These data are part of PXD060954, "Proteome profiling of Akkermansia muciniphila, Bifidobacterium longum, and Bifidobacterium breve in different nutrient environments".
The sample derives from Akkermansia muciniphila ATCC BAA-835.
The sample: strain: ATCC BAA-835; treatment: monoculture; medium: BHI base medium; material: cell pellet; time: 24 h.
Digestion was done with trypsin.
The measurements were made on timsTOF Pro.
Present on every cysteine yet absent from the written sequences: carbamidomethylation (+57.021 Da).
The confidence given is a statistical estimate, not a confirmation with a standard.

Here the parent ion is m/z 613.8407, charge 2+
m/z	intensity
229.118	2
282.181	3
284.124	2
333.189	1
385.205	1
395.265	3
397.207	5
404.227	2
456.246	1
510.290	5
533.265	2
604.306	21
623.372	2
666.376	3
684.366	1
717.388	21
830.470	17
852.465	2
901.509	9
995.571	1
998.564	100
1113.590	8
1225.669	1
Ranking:
* IDPALIAEAWK - secure
Molecular formula: C58H91N13O16; Mass error: -3.1 ppm; Intensity explained: 96%; Bond coverage: 9 of 10; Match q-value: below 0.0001; Protein's organism: Akkermansia muciniphila; Neutral mass: 1225.667 Da; Order not shown by the fragments: W10-K11
Peak assignments:
| m/z | ion |
|---|---|
| 229.118 | b(2) |
| 282.181 | internal PAL |
| 284.124 | internal DPA |
| 333.189 | y(2) |
| 385.205 | internal IAEA |
| 395.265 | internal PALI |
| 397.207 | b(4) |
| 404.227 | y(3) |
| 510.290 | b(5) |
| 533.265 | y(4) |
| 604.306 | y(5) |
| 623.372 | b(6) |
| 717.388 | y(6) |
| 830.470 | y(7) |
| 901.509 | y(8) |
| 998.564 | y(9) |
| 1113.590 | y(10) |